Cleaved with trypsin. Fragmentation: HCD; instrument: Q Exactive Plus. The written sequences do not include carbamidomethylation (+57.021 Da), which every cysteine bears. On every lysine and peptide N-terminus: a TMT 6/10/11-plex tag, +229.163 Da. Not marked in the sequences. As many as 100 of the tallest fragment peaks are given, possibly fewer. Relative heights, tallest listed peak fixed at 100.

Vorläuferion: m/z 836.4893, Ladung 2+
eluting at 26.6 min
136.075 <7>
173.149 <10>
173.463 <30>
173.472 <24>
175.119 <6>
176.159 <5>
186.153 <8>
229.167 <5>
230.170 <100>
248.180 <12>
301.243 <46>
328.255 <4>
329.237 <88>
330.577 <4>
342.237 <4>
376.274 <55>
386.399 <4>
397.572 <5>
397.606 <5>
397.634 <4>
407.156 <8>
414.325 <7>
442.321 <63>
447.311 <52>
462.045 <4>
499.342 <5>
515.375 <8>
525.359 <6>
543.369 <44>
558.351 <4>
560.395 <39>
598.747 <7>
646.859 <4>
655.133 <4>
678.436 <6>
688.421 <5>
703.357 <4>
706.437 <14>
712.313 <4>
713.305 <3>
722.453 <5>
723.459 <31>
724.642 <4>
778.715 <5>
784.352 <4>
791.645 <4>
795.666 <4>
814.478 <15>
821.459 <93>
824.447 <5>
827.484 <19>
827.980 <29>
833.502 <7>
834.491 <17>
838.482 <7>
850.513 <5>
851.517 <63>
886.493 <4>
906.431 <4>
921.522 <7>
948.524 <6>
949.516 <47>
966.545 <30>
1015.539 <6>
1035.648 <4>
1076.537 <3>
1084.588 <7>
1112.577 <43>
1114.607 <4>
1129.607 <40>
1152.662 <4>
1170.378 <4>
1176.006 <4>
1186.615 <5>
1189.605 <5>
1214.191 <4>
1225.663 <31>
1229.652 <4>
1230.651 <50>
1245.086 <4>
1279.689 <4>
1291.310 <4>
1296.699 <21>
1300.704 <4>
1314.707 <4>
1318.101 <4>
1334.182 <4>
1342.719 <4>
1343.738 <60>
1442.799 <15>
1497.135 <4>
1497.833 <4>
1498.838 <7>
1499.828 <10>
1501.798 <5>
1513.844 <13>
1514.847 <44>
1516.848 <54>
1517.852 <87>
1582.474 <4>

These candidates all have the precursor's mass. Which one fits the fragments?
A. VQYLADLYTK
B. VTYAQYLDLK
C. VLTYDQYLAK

VLTYDQYLAK, candidate C.

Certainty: firm
Annotated peaks: imm(Y) at 136.075 | tag ion at 230.170 | a1 at 301.243 | b1 at 329.237 | y1 at 376.274 | internal-YDQ at 407.156 | a2 at 414.325 | b2 at 442.321 | y2 at 447.311 | a3 at 515.375 | b3-H2O at 525.359 | b3 at 543.369 | y3 at 560.395 | a4 at 678.436 | b4-H2O at 688.421 | b4 at 706.437 | y4 at 723.459 | b5 at 821.459 | parent-H2O^2+ at 827.484 | parent-NH3^2+ at 827.980 | y5-NH3 at 834.491 | y5 at 851.517 | a6 at 921.522 | y6-H2O at 948.524 | b6 at 949.516 | y6 at 966.545 | a7 at 1084.588 | b7 at 1112.577 | y7 at 1129.607 | b8 at 1225.663 | y8 at 1230.651 | b9 at 1296.699 | y9 at 1343.738